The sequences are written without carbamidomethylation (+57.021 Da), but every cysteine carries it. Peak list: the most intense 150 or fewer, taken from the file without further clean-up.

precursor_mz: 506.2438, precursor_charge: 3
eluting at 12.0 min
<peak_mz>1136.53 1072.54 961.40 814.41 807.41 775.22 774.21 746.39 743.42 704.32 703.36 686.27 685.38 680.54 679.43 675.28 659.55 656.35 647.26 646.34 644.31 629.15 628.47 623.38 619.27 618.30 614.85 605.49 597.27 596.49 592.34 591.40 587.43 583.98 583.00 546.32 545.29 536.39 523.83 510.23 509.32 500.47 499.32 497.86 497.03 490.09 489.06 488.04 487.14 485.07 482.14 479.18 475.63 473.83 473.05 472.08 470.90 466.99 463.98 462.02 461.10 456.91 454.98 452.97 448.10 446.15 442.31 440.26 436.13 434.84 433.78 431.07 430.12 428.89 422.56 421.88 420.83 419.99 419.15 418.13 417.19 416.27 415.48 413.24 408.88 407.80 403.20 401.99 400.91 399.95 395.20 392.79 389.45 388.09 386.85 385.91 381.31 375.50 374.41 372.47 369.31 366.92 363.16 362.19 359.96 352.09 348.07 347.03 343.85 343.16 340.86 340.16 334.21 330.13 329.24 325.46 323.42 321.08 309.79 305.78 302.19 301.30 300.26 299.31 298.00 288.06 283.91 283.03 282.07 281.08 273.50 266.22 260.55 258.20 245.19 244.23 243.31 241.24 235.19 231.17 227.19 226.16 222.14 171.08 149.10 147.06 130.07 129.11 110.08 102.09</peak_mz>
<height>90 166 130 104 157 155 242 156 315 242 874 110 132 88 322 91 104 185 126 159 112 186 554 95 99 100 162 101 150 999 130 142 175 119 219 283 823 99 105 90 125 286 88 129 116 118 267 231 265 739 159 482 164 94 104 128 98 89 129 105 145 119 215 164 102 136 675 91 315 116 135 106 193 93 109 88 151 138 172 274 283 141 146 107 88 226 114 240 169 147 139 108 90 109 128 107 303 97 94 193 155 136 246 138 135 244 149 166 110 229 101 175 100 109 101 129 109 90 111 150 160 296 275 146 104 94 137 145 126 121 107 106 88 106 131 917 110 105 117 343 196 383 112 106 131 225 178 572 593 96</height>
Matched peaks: 381.31 y3 +HPK, 509.32 y4 +K, 656.35 y5 +M[+15.9949], 743.42 y6 +S, 814.41 y7 +A, 407.80 y7^2, 436.13 y8^2 +G, 301.30 b3 +SRG, 545.29 b5 +ED, 646.34 b6 +T, 703.36 b7 +G, 1136.53 b11, 129.11 y1-H2O, 413.24 b4-NH3, 226.16 b2-H2O or y2-H2O, 244.23 y2 or b2, 110.08 immonium H, 546.32 b5+i, 704.32 b7+i
Peptide matches: {"SRGEDTGASM[+15.9949]KHPK": "99%"}
Modified residues: oxidation on M10 | Chemical formula: C60H101N21O23S | Matched intensity: 24% | Taxon: Mus musculus | Measured neutral mass: 1515.710 Da | Residues the ladder does not order: S1-G3, E4-D5, H12-K14

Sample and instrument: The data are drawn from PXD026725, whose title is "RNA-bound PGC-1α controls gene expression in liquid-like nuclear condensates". The sample was taken from Mus musculus. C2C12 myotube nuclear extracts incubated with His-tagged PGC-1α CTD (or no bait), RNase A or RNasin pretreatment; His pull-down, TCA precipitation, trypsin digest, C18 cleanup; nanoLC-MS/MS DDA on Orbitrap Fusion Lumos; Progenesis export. For digestion, trypsin was used. Fragment tolerance: 0.5 m/z.